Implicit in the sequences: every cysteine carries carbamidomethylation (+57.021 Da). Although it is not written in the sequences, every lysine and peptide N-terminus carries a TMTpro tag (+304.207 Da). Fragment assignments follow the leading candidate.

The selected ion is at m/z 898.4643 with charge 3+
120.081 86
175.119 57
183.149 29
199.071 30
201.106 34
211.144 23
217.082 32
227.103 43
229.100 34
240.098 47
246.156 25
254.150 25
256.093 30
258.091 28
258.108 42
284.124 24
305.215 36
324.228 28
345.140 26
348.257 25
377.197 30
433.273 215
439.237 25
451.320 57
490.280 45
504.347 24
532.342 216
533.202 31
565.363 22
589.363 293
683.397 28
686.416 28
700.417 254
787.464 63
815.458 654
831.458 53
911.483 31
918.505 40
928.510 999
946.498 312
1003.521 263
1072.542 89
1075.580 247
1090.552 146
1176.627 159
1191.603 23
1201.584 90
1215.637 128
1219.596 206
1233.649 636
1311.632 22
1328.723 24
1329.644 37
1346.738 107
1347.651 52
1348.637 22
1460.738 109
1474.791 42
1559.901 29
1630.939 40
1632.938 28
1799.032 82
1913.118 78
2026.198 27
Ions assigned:
  175.119 y1 +R
  246.156 y2 +A
  377.197 y3 +M
  490.280 y4 +L
  700.417 y6 +PI
  831.458 y7 +M
  928.510 y8 +P
  1075.580 y9 +F
  1176.627 y10 +T
  1233.649 y11 +G
  1346.738 y12 +L
  1474.791 y13 +Q
  433.273 b1 +Q
  532.342 b2 +V
  589.363 b3 +G
  686.416 b4 +P
  815.458 b5 +E
  946.498 b6 +M
  1003.521 b7 +G
  1090.552 b8 +S
  1219.596 b9 +E
  1347.651 b10 +Q
  1460.738 b11 +L
  683.397 y6-NH3
  911.483 y8-NH3
  1215.637 y11-H2O
  1328.723 y12-H2O
  1072.542 b8-H2O
  1201.584 b9-H2O
  1329.644 b10-H2O
  504.347 a2
  787.464 a5
  918.505 a6
  1191.603 a9
  183.149 internal-PI-CO
  199.071 internal-SE-H2O
  201.106 internal-PM-CO
  211.144 internal-PI
  217.082 internal-SE
  227.103 internal-PE
  229.100 internal-PM
  240.098 internal-EQ-H2O
  254.150 internal-VGP
  258.108 internal-EQ
  284.124 internal-GPE
  324.228 internal-PIL
  345.140 internal-SEQ
  439.237 internal-PMPI
  120.081 F immonium
  305.215 intact tag
Sequence: QVGPEMGSEQLGTFPMPILMAR (high, 99%)
PTMs: only the fixed ones
Formula: C112[13C]7H194N28[15N]2O34S3
Monoisotopic mass: 2692.3711 Da
Precursor error: -0.0 ppm
Explained intensity: 92%
Measured neutral mass: 2692.371 Da
Order not fixed by the main ion series: P17-I18

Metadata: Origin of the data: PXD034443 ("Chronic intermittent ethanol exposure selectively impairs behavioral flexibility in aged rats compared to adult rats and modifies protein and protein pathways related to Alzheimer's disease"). The sample is from Rattus norvegicus. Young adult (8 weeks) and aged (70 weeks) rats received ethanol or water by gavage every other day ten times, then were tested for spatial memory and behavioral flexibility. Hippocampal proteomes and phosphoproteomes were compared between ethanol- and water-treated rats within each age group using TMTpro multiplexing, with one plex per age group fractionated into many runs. Experimental condition: material: hippocampus; time: young adult (8 weeks old at start); tmt mix: ethanol gavage and water gavage rats; fraction: 9. The protein sample was treated with trypsin for digestion. Acquisition instrument: Q Exactive HF.